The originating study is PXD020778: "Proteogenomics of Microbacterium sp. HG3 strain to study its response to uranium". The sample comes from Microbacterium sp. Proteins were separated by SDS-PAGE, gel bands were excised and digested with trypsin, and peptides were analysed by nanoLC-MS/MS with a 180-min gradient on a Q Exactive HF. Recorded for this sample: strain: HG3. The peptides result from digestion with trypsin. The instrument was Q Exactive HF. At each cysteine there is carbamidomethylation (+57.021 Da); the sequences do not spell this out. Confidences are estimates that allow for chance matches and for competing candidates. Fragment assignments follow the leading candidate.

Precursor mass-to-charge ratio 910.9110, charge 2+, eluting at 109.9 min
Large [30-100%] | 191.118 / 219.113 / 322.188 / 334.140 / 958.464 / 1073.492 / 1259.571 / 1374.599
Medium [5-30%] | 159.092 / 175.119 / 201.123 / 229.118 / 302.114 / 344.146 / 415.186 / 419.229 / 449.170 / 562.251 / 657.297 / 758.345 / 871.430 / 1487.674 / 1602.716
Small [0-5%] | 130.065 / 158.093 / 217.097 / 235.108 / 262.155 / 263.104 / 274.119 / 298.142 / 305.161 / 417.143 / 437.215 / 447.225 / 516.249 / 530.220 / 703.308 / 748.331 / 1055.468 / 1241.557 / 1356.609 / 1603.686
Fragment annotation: 175.119 = y(1); 322.188 = y(2); 437.215 = y(3); 657.297 = y(5); 758.345 = y(6); 871.430 = y(7); 958.464 = y(8); 1073.492 = y(9); 1259.571 = y(10); 1374.599 = y(11); 1487.674 = y(12); 1602.716 = y(13); 219.113 = b(2); 334.140 = b(3); 447.225 = b(4); 562.251 = b(5); 748.331 = b(6); 158.093 = y(1)-NH3; 305.161 = y(2)-NH3; 1241.557 = y(10)-H2O; 191.118 = a(2); 419.229 = a(4); 201.123 = internal SL; 229.118 = internal DI; 235.108 = internal DF-CO; 263.104 = internal DF; 274.119 = internal DW-CO; 302.114 = internal DW; 344.146 = internal DID; 417.143 = internal DWD; 159.092 = Imm-W
Call: FADIDWDSLTGYDFR (secure)
Molecular formula: C84H113N19O27 | Calculated mass: 1819.8053 Da | Error: +1.2 ppm | Share of listed intensity explained: 95% | Measured neutral mass: 1819.807 Da